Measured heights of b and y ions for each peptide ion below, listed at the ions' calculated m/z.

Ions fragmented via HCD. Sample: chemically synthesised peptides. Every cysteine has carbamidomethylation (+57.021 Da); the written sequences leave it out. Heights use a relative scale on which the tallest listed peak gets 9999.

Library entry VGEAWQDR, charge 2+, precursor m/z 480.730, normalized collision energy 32
* mz: 157.097; i: 3401; annotation: b2
* mz: 175.119; i: 3000; annotation: y1
* mz: 286.140; i: 1700; annotation: b3
* mz: 290.146; i: 1200; annotation: y2
* mz: 302.646; i: 500; annotation: y4^2+
* mz: 338.164; i: 200; annotation: y5^2+
* mz: 357.177; i: 600; annotation: b4
* mz: 418.204; i: 3100; annotation: y3
* mz: 604.284; i: 5400; annotation: y4
* mz: 675.321; i: 6201; annotation: y5
* mz: 786.342; i: 400; annotation: b7
* mz: 804.363; i: 2700; annotation: y6
* mz: 861.385; i: 9999; annotation: y7

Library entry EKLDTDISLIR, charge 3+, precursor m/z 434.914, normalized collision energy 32
* mz: 175.119; i: 3701; annotation: y1
* mz: 288.203; i: 2900; annotation: y2
* mz: 351.669; i: 300; annotation: b6^2+
* mz: 371.229; i: 200; annotation: b3
* mz: 401.287; i: 3100; annotation: y3
* mz: 486.256; i: 600; annotation: b4
* mz: 488.319; i: 9999; annotation: y4
* mz: 587.304; i: 500; annotation: b5
* mz: 601.403; i: 1700; annotation: y5
* mz: 702.330; i: 3200; annotation: b6
* mz: 716.430; i: 500; annotation: y6
* mz: 815.415; i: 200; annotation: b7
* mz: 817.478; i: 600; annotation: y7
* mz: 932.505; i: 1000; annotation: y8

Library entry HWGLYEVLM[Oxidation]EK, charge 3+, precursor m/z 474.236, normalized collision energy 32
* mz: 147.113; i: 2424; annotation: y1
* mz: 212.099; i: 303; annotation: y3^2+
* mz: 268.641; i: 303; annotation: y4^2+
* mz: 276.155; i: 1666; annotation: y2
* mz: 318.175; i: 303; annotation: y5^2+
* mz: 324.146; i: 5151; annotation: b2
* mz: 381.167; i: 3940; annotation: b3
* mz: 423.191; i: 4394; annotation: y3
* mz: 494.251; i: 9999; annotation: b4
* mz: 536.275; i: 7270; annotation: y4
* mz: 549.281; i: 303; annotation: y9^2+
* mz: 635.343; i: 4394; annotation: y5
* mz: 657.314; i: 4243; annotation: b5
* mz: 764.386; i: 2121; annotation: y6
* mz: 786.357; i: 3484; annotation: b6
* mz: 885.425; i: 454; annotation: b7

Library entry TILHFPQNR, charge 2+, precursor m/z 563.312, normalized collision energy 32
* mz: 175.119; i: 900; annotation: y1
* mz: 215.139; i: 2900; annotation: b2
* mz: 289.162; i: 300; annotation: y2
* mz: 328.223; i: 400; annotation: b3
* mz: 399.704; i: 4499; annotation: y6^2+
* mz: 417.220; i: 200; annotation: y3
* mz: 456.246; i: 2199; annotation: y7^2+
* mz: 465.282; i: 1300; annotation: b4
* mz: 512.788; i: 300; annotation: y8^2+
* mz: 514.273; i: 9999; annotation: y4
* mz: 612.350; i: 700; annotation: b5
* mz: 661.342; i: 9101; annotation: y5
* mz: 798.401; i: 6000; annotation: y6
* mz: 911.485; i: 3401; annotation: y7

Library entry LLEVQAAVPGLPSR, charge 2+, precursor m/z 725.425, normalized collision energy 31
* mz: 175.119; i: 200; annotation: y1
* mz: 227.175; i: 2900; annotation: b2
* mz: 356.218; i: 3501; annotation: b3
* mz: 359.204; i: 1600; annotation: y3
* mz: 455.286; i: 900; annotation: b4
* mz: 498.285; i: 200; annotation: y10^2+
* mz: 529.309; i: 300; annotation: y5
* mz: 583.345; i: 400; annotation: b5
* mz: 612.341; i: 400; annotation: y12^2+
* mz: 626.362; i: 9999; annotation: y6
* mz: 654.382; i: 400; annotation: b6
* mz: 725.419; i: 3401; annotation: b7
* mz: 796.468; i: 3000; annotation: y8
* mz: 824.488; i: 200; annotation: b8
* mz: 867.505; i: 3601; annotation: y9
* mz: 995.563; i: 3000; annotation: y10
* mz: 1094.632; i: 1000; annotation: y11
* mz: 1223.674; i: 600; annotation: y12

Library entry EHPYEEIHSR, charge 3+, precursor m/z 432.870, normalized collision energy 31
* mz: 175.119; i: 1500; annotation: y1
* mz: 200.109; i: 2300; annotation: y3^2+
* mz: 256.651; i: 1200; annotation: y4^2+
* mz: 262.151; i: 3200; annotation: y2
* mz: 267.109; i: 7402; annotation: b2
* mz: 321.172; i: 200; annotation: y5^2+
* mz: 364.162; i: 200; annotation: b3
* mz: 385.693; i: 500; annotation: y6^2+
* mz: 399.210; i: 6298; annotation: y3
* mz: 467.225; i: 1999; annotation: y7^2+
* mz: 512.294; i: 3100; annotation: y4
* mz: 515.751; i: 9999; annotation: y8^2+
* mz: 527.225; i: 100; annotation: b4
* mz: 641.337; i: 4299; annotation: y5
* mz: 656.267; i: 600; annotation: b5
* mz: 770.379; i: 9901; annotation: y6
* mz: 785.310; i: 700; annotation: b6
* mz: 898.394; i: 200; annotation: b7
* mz: 933.442; i: 8197; annotation: y7

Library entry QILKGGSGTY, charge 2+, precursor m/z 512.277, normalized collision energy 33
* mz: 182.081; i: 9999; annotation: y1
* mz: 242.150; i: 1100; annotation: b2
* mz: 283.129; i: 2099; annotation: y2
* mz: 355.234; i: 200; annotation: b3
* mz: 421.740; i: 400; annotation: b9^2+
* mz: 541.225; i: 600; annotation: y6
* mz: 669.320; i: 2199; annotation: y7
* mz: 741.425; i: 400; annotation: b8
* mz: 782.404; i: 5000; annotation: y8
* mz: 842.473; i: 500; annotation: b9
* mz: 895.488; i: 400; annotation: y9

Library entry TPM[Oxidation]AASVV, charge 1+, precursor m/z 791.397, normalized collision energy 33
* mz: 199.108; i: 2099; annotation: b2
* mz: 217.155; i: 400; annotation: y2
* mz: 346.143; i: 3300; annotation: b3
* mz: 417.180; i: 9999; annotation: b4
* mz: 488.217; i: 7699; annotation: b5
* mz: 575.249; i: 3601; annotation: b6
* mz: 674.318; i: 700; annotation: b7
* mz: 690.349; i: 1300; annotation: y7

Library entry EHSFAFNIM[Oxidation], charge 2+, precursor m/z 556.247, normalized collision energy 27
* mz: 166.053; i: 9999; annotation: y1
* mz: 267.109; i: 1100; annotation: b2
* mz: 279.137; i: 4099; annotation: y2
* mz: 354.141; i: 500; annotation: b3
* mz: 360.161; i: 100; annotation: b6^2+
* mz: 393.180; i: 800; annotation: y3
* mz: 417.182; i: 500; annotation: b7^2+
* mz: 473.725; i: 200; annotation: b8^2+
* mz: 501.209; i: 400; annotation: b4
* mz: 540.249; i: 500; annotation: y4
* mz: 572.246; i: 2099; annotation: b5
* mz: 719.315; i: 2199; annotation: b6
* mz: 833.358; i: 6201; annotation: b7
* mz: 946.442; i: 3999; annotation: b8

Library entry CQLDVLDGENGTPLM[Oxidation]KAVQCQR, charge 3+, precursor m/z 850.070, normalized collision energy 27
* mz: 289.096; i: 8749; annotation: b2
* mz: 402.181; i: 3332; annotation: b3
* mz: 463.208; i: 417; annotation: y3
* mz: 517.208; i: 2917; annotation: b4
* mz: 591.267; i: 833; annotation: y4
* mz: 616.276; i: 2500; annotation: b5
* mz: 623.823; i: 2500; annotation: y10^2+
* mz: 690.335; i: 833; annotation: y5
* mz: 702.858; i: 417; annotation: y12^2+
* mz: 729.360; i: 833; annotation: b6
* mz: 759.879; i: 1250; annotation: y13^2+
* mz: 761.372; i: 833; annotation: y6
* mz: 844.387; i: 8334; annotation: b7
* mz: 852.911; i: 4582; annotation: y15^2+
* mz: 901.408; i: 833; annotation: b8
* mz: 910.425; i: 6249; annotation: y16^2+
* mz: 966.967; i: 9999; annotation: y17^2+
* mz: 1016.501; i: 4167; annotation: y18^2+
* mz: 1036.503; i: 417; annotation: y8
* mz: 1074.015; i: 7914; annotation: y19^2+
* mz: 1130.557; i: 9584; annotation: y20^2+
* mz: 1246.640; i: 1250; annotation: y10

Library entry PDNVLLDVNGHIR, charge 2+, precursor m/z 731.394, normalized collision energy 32
* mz: 175.119; i: 1200; annotation: y1
* mz: 213.087; i: 2700; annotation: b2
* mz: 288.203; i: 500; annotation: y2
* mz: 327.130; i: 9198; annotation: b3
* mz: 425.262; i: 300; annotation: y3
* mz: 426.198; i: 5200; annotation: b4
* mz: 462.257; i: 100; annotation: y8^2+
* mz: 482.283; i: 800; annotation: y4
* mz: 518.799; i: 200; annotation: y9^2+
* mz: 539.282; i: 1700; annotation: b5
* mz: 596.326; i: 2099; annotation: y5
* mz: 625.354; i: 300; annotation: y11^2+
* mz: 652.366; i: 400; annotation: b6
* mz: 682.868; i: 200; annotation: y12^2+
* mz: 695.395; i: 4599; annotation: y6
* mz: 767.393; i: 400; annotation: b7
* mz: 810.422; i: 7001; annotation: y7
* mz: 923.506; i: 9701; annotation: y8
* mz: 1036.590; i: 9999; annotation: y9
* mz: 1135.658; i: 1400; annotation: y10
* mz: 1174.585; i: 200; annotation: b11
* mz: 1249.701; i: 1200; annotation: y11
* mz: 1364.728; i: 900; annotation: y12

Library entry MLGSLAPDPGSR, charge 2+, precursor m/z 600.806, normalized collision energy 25
* mz: 245.132; i: 2300; annotation: b2
* mz: 302.153; i: 800; annotation: b3
* mz: 389.185; i: 1400; annotation: b4
* mz: 416.225; i: 7201; annotation: y4
* mz: 502.269; i: 900; annotation: b5
* mz: 531.252; i: 100; annotation: y5
* mz: 535.285; i: 300; annotation: y11^2+
* mz: 573.307; i: 1800; annotation: b6
* mz: 628.305; i: 9999; annotation: y6
* mz: 699.342; i: 6201; annotation: y7
* mz: 785.386; i: 400; annotation: b8
* mz: 812.426; i: 2300; annotation: y8
* mz: 899.458; i: 1100; annotation: y9
* mz: 956.480; i: 6000; annotation: y10
* mz: 1069.564; i: 400; annotation: y11